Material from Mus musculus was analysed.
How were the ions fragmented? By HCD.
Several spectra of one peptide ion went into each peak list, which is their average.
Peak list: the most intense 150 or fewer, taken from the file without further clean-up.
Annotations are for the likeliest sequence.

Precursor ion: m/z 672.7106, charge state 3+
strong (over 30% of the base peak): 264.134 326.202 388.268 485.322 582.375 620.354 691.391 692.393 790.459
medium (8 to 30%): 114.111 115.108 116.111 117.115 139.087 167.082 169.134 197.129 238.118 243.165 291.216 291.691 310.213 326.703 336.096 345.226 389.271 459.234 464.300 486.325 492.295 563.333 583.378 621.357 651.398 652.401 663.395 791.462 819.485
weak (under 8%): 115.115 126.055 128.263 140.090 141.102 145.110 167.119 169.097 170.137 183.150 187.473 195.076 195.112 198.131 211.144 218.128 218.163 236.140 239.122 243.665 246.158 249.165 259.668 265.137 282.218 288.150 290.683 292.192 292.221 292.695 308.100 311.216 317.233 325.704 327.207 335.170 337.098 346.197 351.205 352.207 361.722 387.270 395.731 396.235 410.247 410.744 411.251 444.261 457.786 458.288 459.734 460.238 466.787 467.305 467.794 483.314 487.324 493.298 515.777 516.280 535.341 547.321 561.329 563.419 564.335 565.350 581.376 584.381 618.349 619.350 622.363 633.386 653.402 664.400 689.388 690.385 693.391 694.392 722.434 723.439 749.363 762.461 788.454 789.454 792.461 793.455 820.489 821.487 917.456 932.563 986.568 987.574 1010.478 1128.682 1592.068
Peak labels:
691.391,b6
582.375,y4
485.322,y3
790.459,b7
388.268,y2
620.354,b5
326.202,y5-H3PO4++
692.393,b6 M+1
197.129,int. VP
169.134,int. VP-CO
563.333,b4
791.462,b7 M+1
651.398,y5-H3PO4
492.295,b3
336.096,int. PAS(ph)
291.216,y1
459.234,y7++
819.485,y7-H3PO4
583.378,y4 M+1
291.691,y4++
621.357,b5 M+1
326.703,y5-H3PO4++ M+1
243.165,y3++
345.226,b2
117.115,reporter
116.111,reporter
114.111,reporter
663.395,a6
486.325,y3 M+1
115.108,reporter
652.401,y5-H3PO4 M+1
310.213,int. PVL
464.300,a3
389.271,y2 M+1
820.489,y7-H3PO4 M+1
722.434,y6-H3PO4
246.158,b1
169.097,int. PA
564.335,b4 M+1
762.461,a7
693.391,b6 M+2
459.734,y7++ M+1
361.722,y6-H3PO4++
410.247,y7-H3PO4++
141.102,int. PA-CO
466.787,y8-H3PO4++
327.207,y5-H3PO4++ M+2
493.298,b3 M+1
584.381,y4 M+2
243.665,y3++ M+1
792.461,b7 M+2
917.456,y7
292.192,y4++ M+1
515.777,y8++
145.110,cleaved tag
664.400,a6 M+1
198.131,int. VP M+1
932.563,y8-H3PO4
535.341,a4
723.439,y6-H3PO4 M+1
195.112,int. PP
516.280,y8++ M+1
1128.682,y10-H3PO4
467.305,y3-H2O
337.098,int. PAS(ph) M+1
170.137,int. VP-CO M+1
211.144,int. LP
410.744,y7-H3PO4++ M+1
183.150,int. LP-CO
218.163,a1
460.238,y7++ M+2
292.221,y1 M+1
115.115,reporter
411.251,y7-H3PO4++ M+2
821.487,y7-H3PO4 M+2
487.324,y3 M+2
317.233,a2
167.119,int. PP-CO
565.350,y4-NH3
694.392,b6 M+3
653.402,y5-H3PO4 M+2
292.695,y4++ M+2
311.216,int. PVL M+1
622.363,b5 M+2
793.455,b7 M+3
Candidate peptides:
1) (itraq4)-TVFAGAVPVLPAS(ph)PPPK(itraq4) (confidence 99%)
Modified residues: an iTRAQ 4-plex tag on the N-terminus, phosphorylation on S13 and an iTRAQ 4-plex tag on K17 | Molecular formula: C87[13C]6H151N20[15N]2O25P | Calculated mass: 2015.1100 Da | Taxon: Mus musculus | Stretches of unproven order: P8-V9, P11-S13